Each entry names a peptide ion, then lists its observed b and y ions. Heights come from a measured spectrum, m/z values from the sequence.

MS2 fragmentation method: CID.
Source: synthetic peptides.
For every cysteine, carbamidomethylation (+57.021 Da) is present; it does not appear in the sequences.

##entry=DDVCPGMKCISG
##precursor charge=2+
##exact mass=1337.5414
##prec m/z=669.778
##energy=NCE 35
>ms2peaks
> 231.061 0.02 "b2";
> 276.155 0.02 "y3";
> 330.130 0.13 "b3";
> 348.164 0.01 "y6²⁺";
> 425.202 0.01 "y8²⁺";
> 436.186 0.03 "y4";
> 452.189 0.01 "b8²⁺";
> 490.160 0.28 "b4";
> 505.217 0.28 "y9²⁺";
> 532.204 0.10 "b9²⁺";
> 554.751 0.06 "y10²⁺";
> 564.281 0.25 "y5";
> 587.213 0.06 "b5";
> 588.746 0.53 "b10²⁺";
> 612.265 0.01 "y11²⁺";
> 632.262 0.61 "b11²⁺";
> 644.234 0.02 "b6";
> 695.321 0.02 "y6";
> 752.343 0.03 "y7";
> 775.275 0.22 "b7";
> 849.396 1.00 "y8";
> 903.370 0.04 "b8";
> 1009.426 0.17 "y9";
> 1063.401 0.09 "b9";
> 1108.495 0.01 "y10";
> 1176.485 0.28 "b10";
> 1223.522 0.01 "y11"
//

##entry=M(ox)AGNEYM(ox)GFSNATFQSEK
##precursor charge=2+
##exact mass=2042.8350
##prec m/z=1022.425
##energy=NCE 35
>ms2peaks
> 363.187 0.24 "y3";
> 390.144 0.06 "b4";
> 491.246 0.29 "y4";
> 506.241 0.01 "y9²⁺";
> 519.187 0.21 "b5";
> 579.775 0.01 "y10²⁺";
> 608.286 0.01 "y11²⁺";
> 638.314 0.53 "y5";
> 682.250 0.10 "b6";
> 739.362 0.62 "y6";
> 763.335 0.07 "y13²⁺";
> 810.399 0.38 "y7";
> 827.856 0.02 "y14²⁺";
> 829.286 0.19 "b7";
> 884.878 0.06 "y15²⁺";
> 886.307 0.06 "b8";
> 913.388 0.39 "y16²⁺";
> 924.442 0.45 "y8";
> 948.907 0.07 "y17²⁺";
> 1011.474 1.00 "y9";
> 1033.375 0.10 "b9";
> 1120.407 0.09 "b10";
> 1158.543 0.24 "y10";
> 1215.564 0.99 "y11";
> 1234.450 0.13 "b11";
> 1305.487 0.21 "b12";
> 1362.599 0.65 "y12";
> 1406.535 0.14 "b13";
> 1525.663 0.45 "y13";
> 1553.604 0.09 "b14";
> 1654.705 0.15 "y14";
> 1681.662 0.15 "b15";
> 1768.694 0.07 "b16";
> 1768.748 0.07 "y15";
> 1825.770 0.02 "y16";
> 1896.807 0.01 "y17";
> 1897.737 0.05 "b17"
//

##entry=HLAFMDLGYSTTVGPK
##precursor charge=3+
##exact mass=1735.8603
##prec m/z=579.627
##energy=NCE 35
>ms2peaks
> 235.132 0.01 "b4²⁺";
> 244.166 0.02 "y2";
> 251.150 0.01 "b2";
> 251.155 0.01 "y5²⁺";
> 300.652 0.01 "b5²⁺";
> 301.187 0.07 "y3";
> 322.187 0.01 "b3";
> 345.195 0.02 "y7²⁺";
> 358.165 0.02 "b6²⁺";
> 400.255 0.05 "y4";
> 414.707 0.13 "b7²⁺";
> 426.727 0.12 "y8²⁺";
> 443.218 0.24 "b8²⁺";
> 455.237 0.10 "y9²⁺";
> 469.256 0.04 "b4";
> 501.303 0.09 "y5";
> 511.779 0.06 "y10²⁺";
> 524.750 0.35 "b9²⁺";
> 568.266 1.00 "b10²⁺";
> 600.296 0.17 "b5";
> 602.351 0.21 "y6";
> 618.790 0.07 "b11²⁺";
> 634.813 0.01 "y12²⁺";
> 669.313 0.03 "b12²⁺";
> 689.383 0.41 "y7";
> 708.347 0.01 "y13²⁺";
> 715.323 0.25 "b6";
> 718.848 0.10 "b13²⁺";
> 743.866 0.01 "y14²⁺";
> 747.358 0.12 "b14²⁺";
> 795.885 0.01 "b15²⁺";
> 800.408 0.01 "y15²⁺";
> 828.407 0.11 "b7";
> 852.446 0.12 "y8";
> 885.429 0.27 "b8";
> 909.468 0.13 "y9";
> 1022.552 0.01 "y10";
> 1048.492 0.02 "b9";
> 1135.524 0.01 "b10";
> 1137.579 0.01 "y11"
//

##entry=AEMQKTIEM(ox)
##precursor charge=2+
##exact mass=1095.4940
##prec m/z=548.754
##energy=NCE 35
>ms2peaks
> 166.053 0.06 "y1";
> 201.087 0.17 "b2";
> 295.096 0.13 "y2";
> 319.165 0.01 "y5²⁺";
> 332.127 0.07 "b3";
> 345.168 0.01 "b6²⁺";
> 383.194 0.01 "y6²⁺";
> 401.710 0.01 "b7²⁺";
> 408.180 0.05 "y3";
> 448.714 1.00 "y7²⁺";
> 460.186 0.13 "b4";
> 509.228 0.14 "y4";
> 513.236 0.04 "y8²⁺";
> 588.281 0.07 "b5";
> 637.323 0.31 "y5";
> 689.329 0.05 "b6";
> 765.381 0.28 "y6";
> 802.413 0.24 "b7";
> 896.422 0.35 "y7";
> 931.455 0.23 "b8";
> 1025.464 0.01 "y8"
//

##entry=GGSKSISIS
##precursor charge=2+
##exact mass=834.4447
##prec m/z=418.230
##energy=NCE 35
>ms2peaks
> 202.082 0.04 "b3";
> 209.108 0.01 "b5²⁺";
> 219.134 0.27 "y2";
> 306.166 0.15 "y3";
> 309.166 0.04 "b7²⁺";
> 317.692 0.02 "y6²⁺";
> 330.177 0.05 "b4";
> 361.208 0.12 "y7²⁺";
> 365.708 0.44 "b8²⁺";
> 389.719 0.64 "y8²⁺";
> 506.282 0.03 "y5";
> 530.293 0.27 "b6";
> 617.325 0.53 "b7";
> 634.377 0.03 "y6";
> 721.409 0.05 "y7";
> 730.409 1.00 "b8";
> 778.430 0.01 "y8"
//